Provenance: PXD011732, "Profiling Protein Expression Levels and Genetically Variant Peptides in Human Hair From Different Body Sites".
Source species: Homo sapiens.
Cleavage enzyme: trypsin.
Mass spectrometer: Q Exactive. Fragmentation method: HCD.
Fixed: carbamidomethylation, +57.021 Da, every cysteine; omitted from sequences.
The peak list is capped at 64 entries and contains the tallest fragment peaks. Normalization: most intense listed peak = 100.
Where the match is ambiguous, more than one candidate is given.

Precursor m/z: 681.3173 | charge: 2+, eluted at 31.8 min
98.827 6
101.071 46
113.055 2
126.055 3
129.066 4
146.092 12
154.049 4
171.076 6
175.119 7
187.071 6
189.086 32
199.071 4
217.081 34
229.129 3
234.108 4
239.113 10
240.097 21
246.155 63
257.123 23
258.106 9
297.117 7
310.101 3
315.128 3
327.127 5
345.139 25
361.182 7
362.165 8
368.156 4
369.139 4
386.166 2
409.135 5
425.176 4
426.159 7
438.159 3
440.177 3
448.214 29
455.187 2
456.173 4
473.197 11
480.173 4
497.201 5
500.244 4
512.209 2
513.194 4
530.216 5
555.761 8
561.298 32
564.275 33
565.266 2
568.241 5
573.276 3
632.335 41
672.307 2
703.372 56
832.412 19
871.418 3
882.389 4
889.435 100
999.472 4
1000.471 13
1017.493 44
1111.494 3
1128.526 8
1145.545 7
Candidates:
1. SEQQGEAALSDAR, probability 0.99
Chemical formula: C53H88N18O24
Matched intensity: 86%
Measured neutral mass: 1360.620 Da
Fragment assignments: 175.12 (y1); 246.16 (y2); 361.18 (y3); 448.21 (y4); 561.30 (y5); 632.34 (y6); 703.37 (y7); 832.41 (y8); 889.44 (y9); 1017.49 (y10); 1145.55 (y11); 573.28 (y11²⁺); 217.08 (b2); 345.14 (b3); 473.20 (b4); 530.22 (b5); 229.13 (y2-NH3); 871.42 (y9-H2O); 1000.47 (y10-NH3); 500.24 (y10-H2O²⁺); 1128.53 (y11-NH3); 564.28 (y11-H2O²⁺); 199.07 (b2-H2O); 327.13 (b3-H2O); 455.19 (b4-H2O); 456.17 (b4-NH3); 512.21 (b5-H2O); 513.19 (b5-NH3); 189.09 (a2); 672.31 (prec-H2O²⁺); 187.07 (internal GE); 240.10 (internal EQ-H2O); 257.12 (internal QQ); 258.11 (internal EQ); 297.12 (internal QGE-H2O); 315.13 (internal QGE); 368.16 (internal EQQ-H2O); 386.17 (internal EQQ); 101.07 (Q immonium)